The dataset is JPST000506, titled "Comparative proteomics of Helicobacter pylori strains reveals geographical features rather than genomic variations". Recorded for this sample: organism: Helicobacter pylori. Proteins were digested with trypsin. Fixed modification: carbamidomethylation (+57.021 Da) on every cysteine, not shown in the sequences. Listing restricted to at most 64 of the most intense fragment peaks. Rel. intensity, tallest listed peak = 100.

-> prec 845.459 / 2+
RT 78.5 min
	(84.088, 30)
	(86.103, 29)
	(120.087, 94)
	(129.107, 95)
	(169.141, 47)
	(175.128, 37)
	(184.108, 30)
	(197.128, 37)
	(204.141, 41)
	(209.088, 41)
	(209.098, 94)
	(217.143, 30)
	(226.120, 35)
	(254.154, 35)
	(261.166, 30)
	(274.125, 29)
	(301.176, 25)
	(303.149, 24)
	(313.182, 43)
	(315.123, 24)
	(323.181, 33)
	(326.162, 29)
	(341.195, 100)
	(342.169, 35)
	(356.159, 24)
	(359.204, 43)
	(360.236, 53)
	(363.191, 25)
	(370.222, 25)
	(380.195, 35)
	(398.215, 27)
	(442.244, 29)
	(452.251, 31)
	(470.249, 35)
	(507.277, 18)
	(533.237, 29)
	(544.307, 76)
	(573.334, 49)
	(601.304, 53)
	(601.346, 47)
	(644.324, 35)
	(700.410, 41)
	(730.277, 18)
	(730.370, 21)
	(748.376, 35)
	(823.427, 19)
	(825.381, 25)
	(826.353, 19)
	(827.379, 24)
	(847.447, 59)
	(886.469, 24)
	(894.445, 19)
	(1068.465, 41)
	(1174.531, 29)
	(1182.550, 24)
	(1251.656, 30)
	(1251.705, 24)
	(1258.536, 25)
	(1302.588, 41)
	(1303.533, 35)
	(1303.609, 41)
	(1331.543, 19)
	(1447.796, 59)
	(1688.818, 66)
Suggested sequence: NKPVGSFLFVGPSGVGK (near certain)
Chemical formula: C79H124N20O21 | Calculated monoisotopic mass: 1688.9250 Da | Matched intensity: 22% | Neutral mass: 1688.903 Da
Assignments: y6+ (544.31); y9+ (847.45); y15+ (1447.80); y4+ (360.24); y7+ (601.35); y2+ (204.14); y8+ (700.41); b2-NH3+ (226.12); int PVG (254.15); b3-NH3+ (323.18); y13+ (1251.66); b7+ (730.37)